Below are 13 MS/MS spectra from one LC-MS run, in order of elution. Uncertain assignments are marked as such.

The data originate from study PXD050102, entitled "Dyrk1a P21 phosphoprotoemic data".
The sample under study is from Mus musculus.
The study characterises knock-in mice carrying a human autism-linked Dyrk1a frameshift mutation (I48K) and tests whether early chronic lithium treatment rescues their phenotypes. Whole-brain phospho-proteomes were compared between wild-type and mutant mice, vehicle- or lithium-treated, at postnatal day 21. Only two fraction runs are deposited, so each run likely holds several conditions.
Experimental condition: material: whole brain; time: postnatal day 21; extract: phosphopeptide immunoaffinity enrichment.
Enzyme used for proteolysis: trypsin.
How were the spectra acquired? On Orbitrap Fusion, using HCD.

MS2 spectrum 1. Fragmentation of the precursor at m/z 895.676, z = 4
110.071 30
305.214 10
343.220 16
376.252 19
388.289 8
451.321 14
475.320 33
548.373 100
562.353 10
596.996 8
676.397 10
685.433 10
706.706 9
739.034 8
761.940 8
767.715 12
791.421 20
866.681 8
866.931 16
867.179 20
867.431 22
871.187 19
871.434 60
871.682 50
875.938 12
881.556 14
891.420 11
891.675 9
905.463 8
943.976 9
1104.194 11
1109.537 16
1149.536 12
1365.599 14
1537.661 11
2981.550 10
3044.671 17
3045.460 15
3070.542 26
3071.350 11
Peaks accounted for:
451.321,y1 +K[TMTpro]
548.373,y2 +P
685.433,y3 +H
343.220,y3^2
881.556,y5 +PV
943.976,y13^2
739.034,y17^3
376.252,b1 +[TMTpro]-A
475.320,b2 +V
562.353,b3 +S
676.397,b4 +N
791.421,b5 +D
905.463,b6 +N
1149.536,b8 +ED
1365.599,b10 +TN[Deamidated]
1537.661,b12 +GD
761.940,y11-98^2
866.931,y12-17^2
871.187,p-98^4
891.420,p-17^4
110.071,imm(H)
305.214,tag ion
867.431,y12-17^2+i
871.434,p-98^4+i
871.682,p-98^4+2i
891.675,p-17^4+i
Peptide call: [TMTpro]-AVSNDNEDTN[Deamidated]GDGVHEITSRDS[Phospho]PVHPK[TMTpro] (confidence 90%)
Modifications: a TMTpro tag on the N-terminus, deamidation on N10, phosphorylation on S22 and a TMTpro tag on K27; Formula: C133[13C]14H234N39[15N]4O58P; Backbone bonds with an ion: 14 of 26; Protein: Jouberin (Ahi1, Q8K3E5)

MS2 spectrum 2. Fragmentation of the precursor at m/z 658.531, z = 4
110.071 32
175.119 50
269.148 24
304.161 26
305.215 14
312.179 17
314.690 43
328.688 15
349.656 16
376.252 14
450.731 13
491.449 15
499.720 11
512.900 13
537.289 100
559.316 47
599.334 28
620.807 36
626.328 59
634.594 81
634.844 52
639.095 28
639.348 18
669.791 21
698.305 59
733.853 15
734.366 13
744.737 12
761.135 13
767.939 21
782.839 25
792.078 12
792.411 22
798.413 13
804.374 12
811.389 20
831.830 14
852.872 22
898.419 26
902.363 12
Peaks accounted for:
175.119,y1 +R
312.179,y2 +H
698.305,y5 +C[Carbamidomethyl]PQ[Deamidated]
349.656,y5^2
811.389,y6 +L
898.419,y7 +S
376.252,b1 +[TMTpro]-A
831.830,b13^2
559.316,b4-98
669.791,b11-98^2
782.839,b13-98^2
110.071,imm(H)
305.215,tag ion
Peptide call: [TMTpro]-AGGS[Phospho]PASYHGS[Phospho]PEASLC[Carbamidomethyl]PQ[Deamidated]HR (confidence 80%); something else (confidence 20%)

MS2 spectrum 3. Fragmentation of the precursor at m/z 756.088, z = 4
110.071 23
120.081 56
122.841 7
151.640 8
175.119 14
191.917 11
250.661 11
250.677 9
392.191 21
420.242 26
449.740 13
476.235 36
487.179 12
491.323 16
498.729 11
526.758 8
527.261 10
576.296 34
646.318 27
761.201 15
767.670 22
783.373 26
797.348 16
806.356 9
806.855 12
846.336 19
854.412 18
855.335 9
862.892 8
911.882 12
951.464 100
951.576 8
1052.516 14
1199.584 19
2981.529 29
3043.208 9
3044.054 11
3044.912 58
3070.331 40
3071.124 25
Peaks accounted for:
175.119,y1 +R
646.318,y5
783.373,y6 +H
392.191,y6^2
854.412,y7 +A
951.464,y8 +P
476.235,y8^2
1052.516,y9 +T
526.758,y9^2
1199.584,y10 +F
420.242,b1 +[TMTpro]-N[Deamidated]
855.335,b12^2
911.882,b13^2 +I
498.729,b6-98^2
806.356,b12-98^2
846.336,b12-18^2
862.892,b13-98^2
110.071,imm(H)
120.081,imm(F)
527.261,y9^2+i
806.855,b12-98^2+i
Peptide call: [TMTpro]-N[Deamidated]S[Phospho]S[Phospho]PRSPTNSSEIFTPAHEENVR (confidence 90%)
Modifications: a TMTpro tag on the N-terminus, deamidation on N1, phosphorylation on S2 and phosphorylation on S3; Formula: C114[13C]7H192N34[15N]2O50P2; Backbone bonds with an ion: 9 of 22; Protein: Mapk-regulated corepressor-interacting protein 1 (Mcrip1, Q3UGS4)

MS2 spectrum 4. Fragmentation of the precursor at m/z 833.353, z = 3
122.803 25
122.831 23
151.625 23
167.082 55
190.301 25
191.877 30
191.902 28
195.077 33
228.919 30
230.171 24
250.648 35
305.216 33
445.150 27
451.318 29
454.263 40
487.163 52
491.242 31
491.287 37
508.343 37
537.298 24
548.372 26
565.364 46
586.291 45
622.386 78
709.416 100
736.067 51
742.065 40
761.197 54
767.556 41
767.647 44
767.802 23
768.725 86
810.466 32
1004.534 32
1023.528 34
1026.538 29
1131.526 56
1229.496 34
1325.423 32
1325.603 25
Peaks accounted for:
451.318,y1 +K[TMTpro]
508.343,y2 +G
565.364,y3 +G
622.386,y4 +G
709.416,y5 +S
810.466,y6 +T
454.263,y7^2 +P
586.291,y9^2 +PS[Phospho]
537.298,y9-98^2
1229.496,b8-98
305.216,tag ion
Peptide call: [TMTpro]-SQS[Phospho]SDT[Phospho]EQPS[Phospho]PTSGGGK[TMTpro] (confidence 25%); [TMTpro]-SQS[Phospho]S[Phospho]DTEQPS[Phospho]PTSGGGK[TMTpro] (confidence 25%); [TMTpro]-SQSS[Phospho]DT[Phospho]EQPS[Phospho]PTSGGGK[TMTpro] (confidence 25%); [TMTpro]-S[Phospho]QSSDT[Phospho]EQPS[Phospho]PTSGGGK[TMTpro] (confidence 10%); something else (confidence 15%)
Protein: Eukaryotic translation initiation factor 4B (Eif4b, Q8BGD9)

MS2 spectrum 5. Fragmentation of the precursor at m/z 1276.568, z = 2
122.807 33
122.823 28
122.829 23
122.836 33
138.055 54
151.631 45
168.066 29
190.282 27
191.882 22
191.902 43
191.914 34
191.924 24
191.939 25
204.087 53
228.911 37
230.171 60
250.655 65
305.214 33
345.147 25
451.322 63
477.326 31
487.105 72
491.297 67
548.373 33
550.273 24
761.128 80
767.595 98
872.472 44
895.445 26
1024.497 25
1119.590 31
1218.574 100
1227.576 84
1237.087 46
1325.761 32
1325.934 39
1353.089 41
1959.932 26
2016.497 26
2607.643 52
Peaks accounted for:
451.322,y1 +K[TMTpro]
872.472,y4 +YEE
895.445,b6
1024.497,b7 +E
1227.576,p-98^2
305.214,tag ion
Peptide call: [TMTpro]-EGAGFEES[Phospho]SETGDYEEK[TMTpro] (confidence 35%); [TMTpro]-EGAGFEESS[Phospho]ETGDYEEK[TMTpro] (confidence 20%); [TMTpro]-EGAGFEESSET[Phospho]GDYEEK[TMTpro] (confidence 20%); something else (confidence 25%)

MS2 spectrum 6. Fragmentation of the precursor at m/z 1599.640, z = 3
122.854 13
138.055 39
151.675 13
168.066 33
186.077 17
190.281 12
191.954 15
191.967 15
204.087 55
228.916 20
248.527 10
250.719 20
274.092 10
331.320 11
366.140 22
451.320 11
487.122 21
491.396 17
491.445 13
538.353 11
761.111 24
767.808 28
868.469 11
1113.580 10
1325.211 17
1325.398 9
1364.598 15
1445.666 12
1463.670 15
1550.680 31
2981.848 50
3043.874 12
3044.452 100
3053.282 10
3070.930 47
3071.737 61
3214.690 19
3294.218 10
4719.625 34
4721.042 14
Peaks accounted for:
451.320,y1 +K[TMTpro]
538.353,y2 +S
868.469,y5 +NTD
1113.580,y8 +SSA
1364.598,b9
1463.670,b10 +V
1445.666,b10-18
Peptide call: [TMTpro]-HFSEDNNESVPM[Oxidation]EC[Carbamidomethyl]DS[Phospho]FC[Carbamidomethyl]SDQNES[Phospho]EVESSANTDSK[TMTpro] picked at isotope +1 (confidence 15%); [TMTpro]-HFSEDNNESVPM[Oxidation]EC[Carbamidomethyl]DSFC[Carbamidomethyl]S[Phospho]DQNES[Phospho]EVESSANTDSK[TMTpro] picked at isotope +1 (confidence 15%); [TMTpro]-HFSEDNNESVPM[Oxidation]EC[Carbamidomethyl]DS[Phospho]FC[Carbamidomethyl]S[Phospho]DQNESEVESSANTDSK[TMTpro] picked at isotope +1 (confidence 15%); something else (confidence 55%)

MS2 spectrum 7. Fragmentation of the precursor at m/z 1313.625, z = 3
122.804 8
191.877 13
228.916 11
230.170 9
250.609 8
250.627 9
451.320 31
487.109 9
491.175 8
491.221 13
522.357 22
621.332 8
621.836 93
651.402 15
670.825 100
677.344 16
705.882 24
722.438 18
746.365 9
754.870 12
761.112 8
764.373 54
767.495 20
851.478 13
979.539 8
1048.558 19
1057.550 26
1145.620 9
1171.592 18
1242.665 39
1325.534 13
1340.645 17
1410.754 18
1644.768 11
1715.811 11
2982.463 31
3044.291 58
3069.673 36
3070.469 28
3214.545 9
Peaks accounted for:
451.320,y1 +K[TMTpro]
522.357,y2 +A
651.402,y3 +E
722.438,y4 +A
851.478,y5 +E
979.539,y6 +Q
1340.645,y9 +PPS[Phospho]
670.825,y9^2
754.870,y11^2 +PA
677.344,b4
764.373,b5 +S
1057.550,b8 +PPV
1171.592,b9 +N
1644.768,b14
1715.811,b15 +A
1048.558,y7-98
1145.620,y8-98
1242.665,y9-98
621.836,y9-98^2
1410.754,y11-98
705.882,y11-98^2
746.365,b5-18
Peptide call: [TMTpro]-GEGESPPVNGTDEAAGATGDAIEPAPPS[Phospho]QEAEAK[TMTpro] picked at isotope +1 (confidence 90%)
Modifications: a TMTpro tag on the N-terminus, phosphorylation on S28 and a TMTpro tag on K34; Formula: C150[13C]14H260N39[15N]4O66P; Backbone bonds with an ion: 14 of 33; Protein: MARCKS-related protein (Marcksl1, P28667)

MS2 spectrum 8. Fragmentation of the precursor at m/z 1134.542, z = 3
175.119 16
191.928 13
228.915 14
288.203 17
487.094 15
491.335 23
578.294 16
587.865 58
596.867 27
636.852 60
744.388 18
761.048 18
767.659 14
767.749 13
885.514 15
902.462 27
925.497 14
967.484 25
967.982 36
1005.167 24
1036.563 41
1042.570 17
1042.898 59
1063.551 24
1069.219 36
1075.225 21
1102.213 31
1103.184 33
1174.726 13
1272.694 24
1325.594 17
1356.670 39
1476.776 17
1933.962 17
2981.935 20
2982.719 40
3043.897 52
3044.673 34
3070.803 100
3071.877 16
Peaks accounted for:
175.119,y1 +R
288.203,y2 +L
744.388,y6
902.462,y8 +AS
1356.670,y12
1933.962,y18-98
967.484,y18-98^2
1272.694,b5-98
636.852,b5-98^2
967.982,y18-98^2+i
Peptide call: [TMTpro]-ERS[Phospho]K[TMTpro]T[Phospho]PPSNLS[Phospho]PIEDASPTEELR (confidence 75%); [TMTpro]-ERS[Phospho]K[TMTpro]T[Phospho]PPS[Phospho]NLSPIEDASPTEELR (confidence 10%)
Protein: Protein bassoon (Bsn, O88737)

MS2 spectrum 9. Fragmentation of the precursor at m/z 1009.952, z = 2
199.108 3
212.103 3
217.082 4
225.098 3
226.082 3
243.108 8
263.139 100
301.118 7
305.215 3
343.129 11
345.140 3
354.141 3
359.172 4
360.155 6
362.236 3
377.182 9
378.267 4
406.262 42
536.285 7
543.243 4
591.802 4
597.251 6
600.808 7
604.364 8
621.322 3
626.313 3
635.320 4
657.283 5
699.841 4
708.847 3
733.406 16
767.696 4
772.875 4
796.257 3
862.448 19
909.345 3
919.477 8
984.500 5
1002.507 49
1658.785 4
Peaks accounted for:
263.139,y2 +PF
377.182,y3 +N
406.262,b1 +[TMTpro]-T
604.364,b3 +PT
733.406,b4 +E
862.448,b5 +E
919.477,b6 +G
359.172,y3-18
360.155,y3-17
1002.507,b7-98
1658.785,b13-98
378.267,a1
199.108,int PT
212.103,int NP
217.082,int SE
243.108,int QN
345.140,int SEQ
543.243,int PTSEQ
657.283,int PTSEQN
305.215,tag ion
Peptide call: [TMTpro]-TPTEEGT[Phospho]PTSEQNPF (confidence 95%)
Modifications: a TMTpro tag on the N-terminus and phosphorylation on T7; Formula: C77[13C]7H129N18[15N]2O35P; Backbone bonds with an ion: 7 of 14; Protein: Ankyrin-2 (Ank2, Q8C8R3)

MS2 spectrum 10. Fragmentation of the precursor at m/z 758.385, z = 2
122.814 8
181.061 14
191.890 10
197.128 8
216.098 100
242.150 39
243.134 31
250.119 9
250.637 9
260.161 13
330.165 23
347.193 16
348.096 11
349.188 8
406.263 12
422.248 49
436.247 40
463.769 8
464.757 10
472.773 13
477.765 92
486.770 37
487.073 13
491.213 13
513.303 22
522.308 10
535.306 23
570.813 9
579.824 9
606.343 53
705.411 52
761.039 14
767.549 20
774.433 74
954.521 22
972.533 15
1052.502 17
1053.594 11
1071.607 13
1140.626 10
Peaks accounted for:
260.161,y2 +QL
347.193,y3 +S
406.263,b1 +[TMTpro]-T
535.306,b2 +E
606.343,b3 +A
705.411,b4 +V
242.150,y2-18
243.134,y2-17
330.165,y3-17
774.433,b5-98
972.533,b7-98
1052.502,b7-18
1071.607,b8-98
Peptide call: [TMTpro]-TEAVS[Phospho]PTVSQL (confidence 99%)
Modifications: a TMTpro tag on the N-terminus and phosphorylation on S5; Formula: C56[13C]7H108N13[15N]2O25P; Backbone bonds with an ion: 6 of 10; Protein: Neurabin-1 (Ppp1r9a, H3BJD6)

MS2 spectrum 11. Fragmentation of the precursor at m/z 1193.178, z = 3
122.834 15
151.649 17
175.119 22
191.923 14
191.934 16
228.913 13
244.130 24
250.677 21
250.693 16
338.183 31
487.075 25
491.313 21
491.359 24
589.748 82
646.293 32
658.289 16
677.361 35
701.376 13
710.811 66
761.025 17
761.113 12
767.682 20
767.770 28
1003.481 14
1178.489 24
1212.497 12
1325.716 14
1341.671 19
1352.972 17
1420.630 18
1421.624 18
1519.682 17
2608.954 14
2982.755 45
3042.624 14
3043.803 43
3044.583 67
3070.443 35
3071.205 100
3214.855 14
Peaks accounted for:
175.119,y1 +R
338.183,y2 +Y
677.361,y5 +PEL
701.376,b3 +[TMTpro]-HQM
1178.489,b7
589.748,b7^2
646.293,b8^2 +I
1420.630,b9 +E
710.811,b9^2
1519.682,b10 +V
1003.481,y8-98
1212.497,y9-17
1341.671,y11-98
1421.624,b9+i
Peptide call: [TMTpro]-HQMSC[Carbamidomethyl]DDIEVLS[Phospho]TGT[Phospho]PLQQES[Phospho]PELYR (confidence 45%); [TMTpro]-HQMSC[Carbamidomethyl]DDIEVLST[Phospho]GT[Phospho]PLQQES[Phospho]PELYR (confidence 25%); [TMTpro]-HQMSC[Carbamidomethyl]DDIEVLS[Phospho]T[Phospho]GTPLQQES[Phospho]PELYR (confidence 15%)
Protein: Junctophilin-3 (Jph3, Q9ET77)

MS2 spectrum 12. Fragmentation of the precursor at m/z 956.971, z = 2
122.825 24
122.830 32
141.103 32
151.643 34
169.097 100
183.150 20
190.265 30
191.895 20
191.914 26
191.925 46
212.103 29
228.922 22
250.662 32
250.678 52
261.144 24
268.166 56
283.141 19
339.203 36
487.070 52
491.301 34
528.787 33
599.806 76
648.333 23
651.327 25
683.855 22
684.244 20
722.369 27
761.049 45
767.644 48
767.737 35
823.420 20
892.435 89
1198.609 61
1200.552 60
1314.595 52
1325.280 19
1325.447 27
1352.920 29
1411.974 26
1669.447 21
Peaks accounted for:
261.144,y2 +LE
651.327,b4
722.369,b5 +A
823.420,b6 +T
1200.552,b9 +S[Phospho]PI
1314.595,b10 +N
892.435,b7-98
268.166,int PAV
283.141,int NPA
339.203,int PAVA
Peptide call: [TMTpro]-DSSGATS[Phospho]PINPAVALE (confidence 80%); something else (confidence 20%)

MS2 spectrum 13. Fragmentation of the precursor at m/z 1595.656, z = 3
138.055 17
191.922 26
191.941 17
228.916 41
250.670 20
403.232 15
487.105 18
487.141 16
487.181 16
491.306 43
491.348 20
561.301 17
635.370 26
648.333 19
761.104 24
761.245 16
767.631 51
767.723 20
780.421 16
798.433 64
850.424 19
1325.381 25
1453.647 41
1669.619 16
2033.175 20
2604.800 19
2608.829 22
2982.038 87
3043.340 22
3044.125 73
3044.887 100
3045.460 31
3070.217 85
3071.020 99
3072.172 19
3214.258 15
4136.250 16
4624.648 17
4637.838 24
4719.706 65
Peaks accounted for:
403.232,y3 +EVR
561.301,y5 +GT
648.333,y6 +S
850.424,y8 +TT
1453.647,y13
635.370,b3 +[TMTpro]-TQT
798.433,b4 +Y
780.421,b4-18
Peptide call: [TMTpro]-TQTYPT[Phospho]DWSDDESNNPFSSTDAN[Deamidated]GDSNPFDEDTTSGTEVR (confidence 15%); [TMTpro]-TQTYPT[Phospho]DWSDDESNNPFSSTDANGDSNPFDEDTTSGTEVR picked at isotope +1 (confidence 15%); something else (confidence 70%)